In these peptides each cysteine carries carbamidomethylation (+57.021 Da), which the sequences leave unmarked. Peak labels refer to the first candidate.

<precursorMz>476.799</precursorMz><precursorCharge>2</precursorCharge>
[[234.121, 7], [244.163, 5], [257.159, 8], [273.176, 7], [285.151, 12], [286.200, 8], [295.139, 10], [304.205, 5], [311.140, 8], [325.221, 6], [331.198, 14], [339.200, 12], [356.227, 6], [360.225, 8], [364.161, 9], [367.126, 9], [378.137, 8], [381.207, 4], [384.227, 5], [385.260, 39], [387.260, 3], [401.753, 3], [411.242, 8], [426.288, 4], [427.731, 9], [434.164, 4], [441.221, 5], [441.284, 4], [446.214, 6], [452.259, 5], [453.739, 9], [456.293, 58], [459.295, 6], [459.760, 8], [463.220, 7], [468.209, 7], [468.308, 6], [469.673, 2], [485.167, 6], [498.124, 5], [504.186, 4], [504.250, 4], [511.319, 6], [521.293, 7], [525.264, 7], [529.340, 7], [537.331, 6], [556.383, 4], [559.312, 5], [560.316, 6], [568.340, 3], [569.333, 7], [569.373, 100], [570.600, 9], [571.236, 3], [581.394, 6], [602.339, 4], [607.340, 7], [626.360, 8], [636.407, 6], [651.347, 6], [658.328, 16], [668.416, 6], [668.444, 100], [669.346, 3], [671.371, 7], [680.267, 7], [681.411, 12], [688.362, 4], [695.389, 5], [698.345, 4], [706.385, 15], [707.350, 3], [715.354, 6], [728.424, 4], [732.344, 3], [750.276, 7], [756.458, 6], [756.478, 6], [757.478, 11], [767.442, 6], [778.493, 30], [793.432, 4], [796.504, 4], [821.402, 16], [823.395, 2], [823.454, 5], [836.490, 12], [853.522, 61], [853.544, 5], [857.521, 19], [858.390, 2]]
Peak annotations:
- a3, 257.159
- b3, 285.151
- a4, 356.227
- b4, 384.227
- y3, 385.260
- y4, 456.293
- b6, 568.340
- y5, 569.373
- y6, 668.444
- b8, 778.493
- y7, 796.504
- y8-NH3, 836.490
- y8, 853.522
Match: VGQVLALPR
Probability correct: 0.99
Runners-up: -
PTMs: none | Molecular formula: C43H77N13O11 | Backbone bonds with an ion: 7 of 8 | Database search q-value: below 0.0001 | Protein: Protein ImuB (imuB, B8H428) | Protein positions: 146-154 | Species: Caulobacter vibrioides | Precursor neutral mass: 951.583 Da

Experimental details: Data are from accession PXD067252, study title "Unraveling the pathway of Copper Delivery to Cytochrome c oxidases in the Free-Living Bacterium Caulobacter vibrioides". The specimen is from Caulobacter vibrioides NA1000. Sample details: strain: NA1000; material: whole cells. Cleavage enzyme: trypsin. Which instrument? timsTOF Pro.